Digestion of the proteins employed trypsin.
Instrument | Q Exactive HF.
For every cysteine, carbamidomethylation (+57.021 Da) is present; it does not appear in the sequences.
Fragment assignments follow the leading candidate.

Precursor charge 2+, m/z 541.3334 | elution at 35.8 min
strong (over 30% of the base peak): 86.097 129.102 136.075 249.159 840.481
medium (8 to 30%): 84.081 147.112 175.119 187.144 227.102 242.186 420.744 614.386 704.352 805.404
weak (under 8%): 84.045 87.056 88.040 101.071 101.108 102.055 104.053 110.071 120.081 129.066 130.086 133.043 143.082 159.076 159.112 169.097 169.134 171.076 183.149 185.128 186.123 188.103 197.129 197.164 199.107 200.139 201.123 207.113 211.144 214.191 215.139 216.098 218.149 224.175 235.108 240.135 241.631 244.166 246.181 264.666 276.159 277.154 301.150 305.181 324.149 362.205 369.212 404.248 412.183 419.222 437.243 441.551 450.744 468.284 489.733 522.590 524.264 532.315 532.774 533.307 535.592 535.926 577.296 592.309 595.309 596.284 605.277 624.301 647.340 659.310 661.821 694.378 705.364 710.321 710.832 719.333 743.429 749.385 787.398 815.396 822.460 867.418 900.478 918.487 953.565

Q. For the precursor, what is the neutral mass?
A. In daltons, 1080.652, from (m/z − 1.00728) × 2.

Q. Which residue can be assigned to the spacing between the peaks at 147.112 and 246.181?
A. The difference is 99.069, which corresponds to valine (V), residue mass 99.068.

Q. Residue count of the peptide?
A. Residue count: 10.

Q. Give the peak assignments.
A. y(1) +K at 147.112; y(2) +V at 246.181; y(4) +SA at 404.248; y(6) +PL at 614.386; y(7) +E at 743.429; y(8) +P at 840.481; y(8)²⁺ at 420.744; y(9) +I at 953.565; b(2) +KI at 242.186; b(4) +PE at 468.284; y(1)-H2O at 129.102; y(1)-NH3 at 130.086; b(2)-H2O at 224.175; a(1) at 101.108; a(2) at 214.191; int. PLSA at 369.212; int. PEPLSA at 595.309; imm. E-H2O at 84.045; imm. K-NH3 at 84.081; imm. L/I at 86.097; imm. E at 102.055

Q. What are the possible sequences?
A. KIPEPLSAVK
How sure: secure
Runners-up: none found
Apparently also in the isolation window: YLTGDLGGSAK [z=2] - y(2) at 218.149; b(2) at 277.154; y(3) at 305.181; y(4) at 362.205; y(5) at 419.222; y(8) at 704.352; y(9) at 805.404; y(10) at 918.487